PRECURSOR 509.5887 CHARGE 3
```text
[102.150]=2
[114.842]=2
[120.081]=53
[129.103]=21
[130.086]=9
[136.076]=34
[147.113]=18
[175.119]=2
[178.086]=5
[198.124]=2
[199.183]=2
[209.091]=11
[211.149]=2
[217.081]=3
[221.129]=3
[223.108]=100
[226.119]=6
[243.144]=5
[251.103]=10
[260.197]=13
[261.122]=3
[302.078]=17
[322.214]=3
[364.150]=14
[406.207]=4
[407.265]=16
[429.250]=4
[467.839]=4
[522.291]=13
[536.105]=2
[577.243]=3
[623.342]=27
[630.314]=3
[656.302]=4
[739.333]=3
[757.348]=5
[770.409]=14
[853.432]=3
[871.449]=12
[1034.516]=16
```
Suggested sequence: SYNKYTFTDFLK - 0.99
PTMs: none
Chemical formula: C73H103N15O21
Calculated mass: 1525.7453 Da
Precursor error: -0.7 ppm
Explained intensity: 84%
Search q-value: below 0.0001
Protein: Peptidase M13 (BSQ49_11725, A0A3Q8CTP1)
Neutral mass: 1525.744 Da
Peak labels: 223.108 [a(2)]; 120.081 [immonium F]; 136.076 [immonium Y]; 623.342 [y(5)]; 129.103 [y(1)-H2O]; 147.113 [y(1)]; 407.265 [y(3)]; 1034.516 [y(8)]; 770.409 [y(6)]; 364.150 [int. FTD]; 260.197 [y(2)]; 522.291 [y(4)]; 871.449 [y(7)]; 251.103 [b(2)]; 130.086 [y(1)-NH3]; 757.348 [b(6)]; 243.144 [int. NK]; 656.302 [b(5)]; 406.207 [int. YNK]; 217.081 [int. TD]; 630.314 [y(10)-NH3^2]; 739.333 [b(6)-H2O]; 853.432 [y(7)-H2O]

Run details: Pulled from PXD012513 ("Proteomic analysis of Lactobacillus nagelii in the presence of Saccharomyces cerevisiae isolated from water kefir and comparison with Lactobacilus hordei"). Sample conditions: organism: Liquorilactobacillus hordei; strain: TMW 1.1822; material: whole culture cells; treatment: none (single culture); time: 10 hour; medium: water kefir medium. The peptides come from proteins digested with trypsin. Instrument and fragmentation method: Q Exactive HF, HCD.